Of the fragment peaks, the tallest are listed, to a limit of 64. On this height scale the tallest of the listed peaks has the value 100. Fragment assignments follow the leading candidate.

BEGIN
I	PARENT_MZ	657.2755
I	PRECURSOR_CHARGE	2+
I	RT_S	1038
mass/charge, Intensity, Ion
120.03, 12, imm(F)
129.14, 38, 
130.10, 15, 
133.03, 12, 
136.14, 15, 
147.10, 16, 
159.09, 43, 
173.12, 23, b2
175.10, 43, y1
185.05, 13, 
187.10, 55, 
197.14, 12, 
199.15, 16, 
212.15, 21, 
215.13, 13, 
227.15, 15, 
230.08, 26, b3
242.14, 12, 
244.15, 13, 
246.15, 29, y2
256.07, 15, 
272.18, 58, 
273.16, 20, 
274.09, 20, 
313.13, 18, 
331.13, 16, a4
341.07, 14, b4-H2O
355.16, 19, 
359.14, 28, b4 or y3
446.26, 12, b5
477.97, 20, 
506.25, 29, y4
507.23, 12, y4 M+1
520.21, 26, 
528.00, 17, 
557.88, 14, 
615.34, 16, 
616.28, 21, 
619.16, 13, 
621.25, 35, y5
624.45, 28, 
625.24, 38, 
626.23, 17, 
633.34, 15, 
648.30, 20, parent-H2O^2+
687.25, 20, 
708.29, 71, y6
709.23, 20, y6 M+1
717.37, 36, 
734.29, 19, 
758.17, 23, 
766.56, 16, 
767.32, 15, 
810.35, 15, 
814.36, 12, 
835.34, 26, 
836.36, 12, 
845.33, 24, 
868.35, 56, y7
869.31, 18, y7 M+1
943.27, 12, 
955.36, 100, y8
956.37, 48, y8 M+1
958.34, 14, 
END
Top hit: GDGESC(+57.02)SDFLAR, probability 0.99
Formula: C52H80N16O22S
Calculated mass: 1312.5354 Da
Species: Drosophila melanogaster
Observed mass: 1312.536 Da

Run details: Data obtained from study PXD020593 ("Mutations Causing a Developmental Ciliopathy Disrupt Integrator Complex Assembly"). The study covers Drosophila melanogaster and Homo sapiens. Digestion protease: trypsin. Measured on Orbitrap Fusion. Fragments were measured at unit resolution, so match them within 0.5 m/z.